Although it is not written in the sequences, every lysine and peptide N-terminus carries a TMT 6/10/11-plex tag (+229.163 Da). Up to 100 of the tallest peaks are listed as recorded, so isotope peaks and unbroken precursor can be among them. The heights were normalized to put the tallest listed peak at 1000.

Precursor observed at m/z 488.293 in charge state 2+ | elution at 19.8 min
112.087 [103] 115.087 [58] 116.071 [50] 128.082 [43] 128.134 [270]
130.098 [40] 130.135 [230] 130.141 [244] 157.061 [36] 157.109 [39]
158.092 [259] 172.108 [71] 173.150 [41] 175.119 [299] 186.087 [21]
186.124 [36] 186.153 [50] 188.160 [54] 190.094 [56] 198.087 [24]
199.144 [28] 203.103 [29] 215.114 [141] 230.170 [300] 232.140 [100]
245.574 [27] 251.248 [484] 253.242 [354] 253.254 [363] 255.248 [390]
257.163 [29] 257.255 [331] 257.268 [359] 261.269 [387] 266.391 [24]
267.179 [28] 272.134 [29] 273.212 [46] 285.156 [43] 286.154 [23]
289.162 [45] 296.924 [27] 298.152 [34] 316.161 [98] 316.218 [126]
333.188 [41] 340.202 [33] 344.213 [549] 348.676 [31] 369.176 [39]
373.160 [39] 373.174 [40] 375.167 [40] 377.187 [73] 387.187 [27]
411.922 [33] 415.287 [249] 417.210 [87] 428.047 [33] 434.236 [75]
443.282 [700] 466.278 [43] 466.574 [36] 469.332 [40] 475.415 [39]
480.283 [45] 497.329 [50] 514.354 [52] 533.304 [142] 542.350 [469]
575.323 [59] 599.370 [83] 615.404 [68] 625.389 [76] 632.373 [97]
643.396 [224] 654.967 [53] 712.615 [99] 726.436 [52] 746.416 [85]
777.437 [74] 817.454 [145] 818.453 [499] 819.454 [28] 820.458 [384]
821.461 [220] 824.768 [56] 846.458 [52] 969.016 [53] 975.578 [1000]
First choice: NVVTTGR 0.99
Chemical formula: C38[13C]4H75N12[15N]O13 | Calculated mass: 974.5712 Da | Explained intensity: 50% | Bond coverage: 6 of 6 | Protein match: Nucleoside diphosphate kinase 1 (NDPK1, P47922) | Location: 80-86 | Species: Pisum sativum | Residues the ladder does not order: none
Marked peaks: 975.578: parent; 443.282: b2; 344.213: b1; 542.350: b3; 230.170: tag ion; 175.119: y1; 128.134: reporter; 158.092: y1-NH3; 415.287: a2; 130.141: reporter; 130.135: reporter; 643.396: b4; 533.304: y5; 215.114: y2-NH3; 316.218: a1; 112.087: imm. R-NH3; 232.140: y2; 316.161: y3-NH3; 632.373: y6; 417.210: y4-NH3; 625.389: b4-H2O; 434.236: y4; 615.404: a4; 726.436: b5-H2O; 514.354: a3; 333.188: y3; 157.109: y1-H2O

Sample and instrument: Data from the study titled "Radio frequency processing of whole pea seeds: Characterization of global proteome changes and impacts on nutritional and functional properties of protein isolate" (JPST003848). The sample derives from Lathyrus oleraceus subsp. oleraceus. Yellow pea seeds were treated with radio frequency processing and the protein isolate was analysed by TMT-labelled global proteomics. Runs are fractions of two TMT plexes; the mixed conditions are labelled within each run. The sample: material: seed protein isolate. Cleavage enzyme: trypsin. Source instrument: Q Exactive.